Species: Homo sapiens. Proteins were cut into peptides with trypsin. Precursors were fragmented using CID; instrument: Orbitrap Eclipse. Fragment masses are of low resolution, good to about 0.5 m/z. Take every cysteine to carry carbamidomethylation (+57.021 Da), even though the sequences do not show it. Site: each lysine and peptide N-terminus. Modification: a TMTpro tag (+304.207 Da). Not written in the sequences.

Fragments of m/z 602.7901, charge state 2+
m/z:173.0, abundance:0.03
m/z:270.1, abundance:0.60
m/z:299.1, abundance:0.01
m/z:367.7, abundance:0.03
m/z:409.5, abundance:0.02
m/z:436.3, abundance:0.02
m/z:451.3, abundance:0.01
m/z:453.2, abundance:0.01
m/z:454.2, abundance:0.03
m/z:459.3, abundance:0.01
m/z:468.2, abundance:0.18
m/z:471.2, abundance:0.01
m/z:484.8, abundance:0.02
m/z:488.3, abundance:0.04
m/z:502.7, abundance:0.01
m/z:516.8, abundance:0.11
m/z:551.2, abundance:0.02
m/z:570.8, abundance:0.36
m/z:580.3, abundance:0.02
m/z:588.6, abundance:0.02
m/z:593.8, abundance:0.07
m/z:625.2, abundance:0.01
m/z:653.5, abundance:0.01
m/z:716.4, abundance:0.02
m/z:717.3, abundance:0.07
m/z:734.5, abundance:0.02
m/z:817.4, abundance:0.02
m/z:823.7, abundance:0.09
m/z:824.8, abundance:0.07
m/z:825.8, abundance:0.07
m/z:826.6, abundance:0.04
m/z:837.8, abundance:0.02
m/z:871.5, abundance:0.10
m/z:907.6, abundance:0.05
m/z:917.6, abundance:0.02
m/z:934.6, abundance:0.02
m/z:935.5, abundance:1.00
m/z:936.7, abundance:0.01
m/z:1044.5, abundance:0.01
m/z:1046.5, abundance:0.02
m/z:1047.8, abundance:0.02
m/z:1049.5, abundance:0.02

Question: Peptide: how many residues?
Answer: Peptide length = 7 residues.

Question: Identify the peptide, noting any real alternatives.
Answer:
1) QM(ox)HW(diox)PPG	probable, 90%

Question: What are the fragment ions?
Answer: 935.5 (b4) | 270.1 (y3) | 468.2 (b4^2) | 516.8 (b5^2) | 717.3 (b3) | 593.8 (p-H2O^2) | 488.3 (y4) | 173.0 (y2) | 580.3 (b2) | 936.7 (b4+i)

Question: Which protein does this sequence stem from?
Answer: Adenosine 5'-monophosphoramidase HINT1 (HINT1, P49773), residues 120 to 126.

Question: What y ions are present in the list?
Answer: y2, y3 and y4.

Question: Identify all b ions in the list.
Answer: b2, b3, b4 and b5.

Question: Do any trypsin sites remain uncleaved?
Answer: None present.